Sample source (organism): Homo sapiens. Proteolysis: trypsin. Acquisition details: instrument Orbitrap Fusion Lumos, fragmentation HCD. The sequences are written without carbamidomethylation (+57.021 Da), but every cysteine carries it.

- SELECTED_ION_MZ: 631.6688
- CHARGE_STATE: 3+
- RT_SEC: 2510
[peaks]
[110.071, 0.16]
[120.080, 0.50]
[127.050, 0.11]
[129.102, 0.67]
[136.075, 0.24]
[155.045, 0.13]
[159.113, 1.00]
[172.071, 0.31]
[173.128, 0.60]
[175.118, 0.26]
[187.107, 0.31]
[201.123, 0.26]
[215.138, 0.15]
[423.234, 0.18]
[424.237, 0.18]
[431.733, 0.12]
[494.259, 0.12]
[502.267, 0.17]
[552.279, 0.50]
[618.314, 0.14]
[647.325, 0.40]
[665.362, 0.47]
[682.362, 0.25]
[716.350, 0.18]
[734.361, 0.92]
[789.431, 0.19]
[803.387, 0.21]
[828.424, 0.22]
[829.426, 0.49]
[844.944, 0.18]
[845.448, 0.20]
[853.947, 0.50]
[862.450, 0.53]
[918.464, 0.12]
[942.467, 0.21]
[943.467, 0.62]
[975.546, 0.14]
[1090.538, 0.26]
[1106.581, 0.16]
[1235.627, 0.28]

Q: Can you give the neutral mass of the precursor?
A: 1891.985 Da, found by subtracting 1.00728 from the m/z and multiplying the difference by 3.

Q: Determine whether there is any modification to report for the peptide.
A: No, none.

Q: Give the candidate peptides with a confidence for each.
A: SVETLKEMIKSGMNVAR
Certainty: 0.99
Other contenders: none in contention

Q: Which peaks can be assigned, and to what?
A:
| m/z | ion |
|---|---|
| 159.11 | a(2) |
| 175.12 | y(1) |
| 187.11 | b(2) |
| 215.14 | internal TL |
| 431.73 | y(8)^2+ |
| 502.27 | internal LKEM |
| 618.31 | y(11)^2+ |
| 647.33 | y(6) |
| 682.36 | y(12)^2+ |
| 716.35 | y(7)-18 |
| 734.36 | y(7) |
| 789.43 | y(14)^2+ |
| 844.94 | y(15)-18^2+ |
| 845.45 | y(15)-17^2+ |
| 853.95 | y(15)^2+ |
| 862.45 | y(8) |
| 918.46 | b(8) |
| 975.55 | y(9) |
| 1106.58 | y(10) |
| 1235.63 | y(11) |
Another precursor seems to contribute: GNFNYIEFTR (2+), giving b(2) 172.07, y(3) 423.23, y(4) 552.28, y(5) 665.36, y(6) 828.42, y(7) 942.47